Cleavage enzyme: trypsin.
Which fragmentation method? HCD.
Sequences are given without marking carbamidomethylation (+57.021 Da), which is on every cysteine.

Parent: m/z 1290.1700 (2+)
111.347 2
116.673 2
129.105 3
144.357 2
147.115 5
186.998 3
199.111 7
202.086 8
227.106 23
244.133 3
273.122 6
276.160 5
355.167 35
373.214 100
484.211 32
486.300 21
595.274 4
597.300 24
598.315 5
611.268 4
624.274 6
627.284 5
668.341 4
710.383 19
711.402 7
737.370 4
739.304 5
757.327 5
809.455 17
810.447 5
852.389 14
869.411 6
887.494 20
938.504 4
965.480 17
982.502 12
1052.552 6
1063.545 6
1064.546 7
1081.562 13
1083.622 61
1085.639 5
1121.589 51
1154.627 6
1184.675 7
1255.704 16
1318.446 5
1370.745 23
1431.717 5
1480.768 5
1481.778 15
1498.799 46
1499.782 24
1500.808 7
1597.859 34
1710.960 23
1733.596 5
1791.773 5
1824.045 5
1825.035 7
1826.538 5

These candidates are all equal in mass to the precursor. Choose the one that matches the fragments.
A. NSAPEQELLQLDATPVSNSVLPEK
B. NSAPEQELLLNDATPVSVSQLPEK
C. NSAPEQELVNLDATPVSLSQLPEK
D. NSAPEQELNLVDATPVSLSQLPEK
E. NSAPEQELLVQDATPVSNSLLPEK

E: NSAPEQELLVQDATPVSNSLLPEK. Matched fragment ions of the b and y series: 12 for A, 16 for B, 10 for C, 10 for D and 18 for E.

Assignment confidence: 99%
Assignments: 147.115 = y1 +K; 276.160 = y2 +E; 373.214 = y3 +P; 486.300 = y4 +L; 887.494 = y8; 1083.622 = y10 +PV; 1184.675 = y11 +T; 1255.704 = y12 +A; 1370.745 = y13 +D; 1498.799 = y14 +Q; 1597.859 = y15 +V; 1710.960 = y16 +L; 1824.045 = y17 +L; 202.086 = b2 +NS; 273.122 = b3 +A; 627.284 = b6 +PEQ; 869.411 = b8 +EL; 982.502 = b9 +L; 1081.562 = b10 +V; 129.105 = y1-H2O; 1480.768 = y14-H2O; 1481.778 = y14-NH3; 739.304 = b7-NH3; 852.389 = b8-NH3; 965.480 = b9-NH3; 1063.545 = b10-H2O; 1064.546 = b10-NH3; 199.111 = TP internal; 227.106 = PE internal; 355.167 = PEQ internal; 484.211 = PEQE internal; 597.300 = PEQEL internal; 710.383 = PEQELL internal; 1825.035 = y17 iso1